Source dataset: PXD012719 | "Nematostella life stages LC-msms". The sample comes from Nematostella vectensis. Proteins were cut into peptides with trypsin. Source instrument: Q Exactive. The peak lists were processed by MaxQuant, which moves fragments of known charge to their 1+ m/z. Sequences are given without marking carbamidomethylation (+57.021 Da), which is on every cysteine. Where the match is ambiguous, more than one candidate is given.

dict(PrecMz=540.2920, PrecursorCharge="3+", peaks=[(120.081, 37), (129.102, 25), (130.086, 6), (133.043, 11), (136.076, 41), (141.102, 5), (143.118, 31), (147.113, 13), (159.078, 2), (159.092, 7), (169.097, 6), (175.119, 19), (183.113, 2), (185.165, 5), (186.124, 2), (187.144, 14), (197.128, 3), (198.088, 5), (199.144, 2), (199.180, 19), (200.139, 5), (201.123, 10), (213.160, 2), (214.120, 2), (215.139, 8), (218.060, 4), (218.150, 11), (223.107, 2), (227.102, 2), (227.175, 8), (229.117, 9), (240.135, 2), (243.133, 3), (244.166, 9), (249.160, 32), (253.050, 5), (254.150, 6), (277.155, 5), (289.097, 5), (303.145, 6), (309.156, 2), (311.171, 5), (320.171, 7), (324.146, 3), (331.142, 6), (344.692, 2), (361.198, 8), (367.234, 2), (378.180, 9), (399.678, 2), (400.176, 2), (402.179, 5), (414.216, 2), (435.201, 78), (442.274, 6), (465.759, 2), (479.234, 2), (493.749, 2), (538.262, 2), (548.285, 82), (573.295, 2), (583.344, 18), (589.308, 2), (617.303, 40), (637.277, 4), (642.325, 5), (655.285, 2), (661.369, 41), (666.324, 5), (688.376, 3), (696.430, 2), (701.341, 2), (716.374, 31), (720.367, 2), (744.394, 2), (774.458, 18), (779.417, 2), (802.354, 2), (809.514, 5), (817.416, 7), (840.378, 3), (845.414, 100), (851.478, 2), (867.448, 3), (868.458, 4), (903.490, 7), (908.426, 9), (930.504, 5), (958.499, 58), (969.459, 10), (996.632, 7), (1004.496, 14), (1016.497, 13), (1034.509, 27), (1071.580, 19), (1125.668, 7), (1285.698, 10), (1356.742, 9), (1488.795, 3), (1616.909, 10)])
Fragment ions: 147.113 [y1 +K], 218.150 [y2 +A], 378.180 [y3 +C], 435.201 [y4 +G], 548.285 [y5 +L], 661.369 [y6 +L], 774.458 [y7 +L], 903.490 [y8 +E], 320.171 [b2 +YR], 617.303 [b5 +PAE], 309.156 [b5 2+], 716.374 [b6 +V], 845.414 [b7 +E], 958.499 [b8 +L], 1071.580 [b9 +L], 129.102 [y1-H2O], 130.086 [y1-NH3], 200.139 [y2-H2O], 201.123 [y2-NH3], 303.145 [b2-NH3], 589.308 [a5], 688.376 [a6], 817.416 [a7], 930.504 [a8], 141.102 [internal-PA-CO], 169.097 [internal-PA], 199.180 [internal-LL-CO], 215.139 [internal-EL-CO], 218.060 [internal-GC], 227.175 [internal-LL], 229.117 [internal-EV], 243.133 [internal-EL], 289.097 [internal-GCA], 331.142 [internal-LGC], 402.179 [internal-LGCA], 133.043 [imm(C(cam))], 136.076 [imm(Y)]
Ranking:
  YRPAEVELLLGCAK [high, 99%]
Modified residues: only the fixed ones | Molecular formula: C72H119N19O21S | Precursor mass error: -0.4 ppm | Share of listed intensity explained: 63% | Cleavages seen: 10 of 13 | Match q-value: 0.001 | From protein: GDP-mannose 4,6-dehydratase (NEMVEDRAFT_v1g248392, A7T0R9) | Location: 310-323 | Protein's organism: Nematostella vectensis | Measured neutral mass: 1617.854 Da | Specificity: one end was not made by the enzyme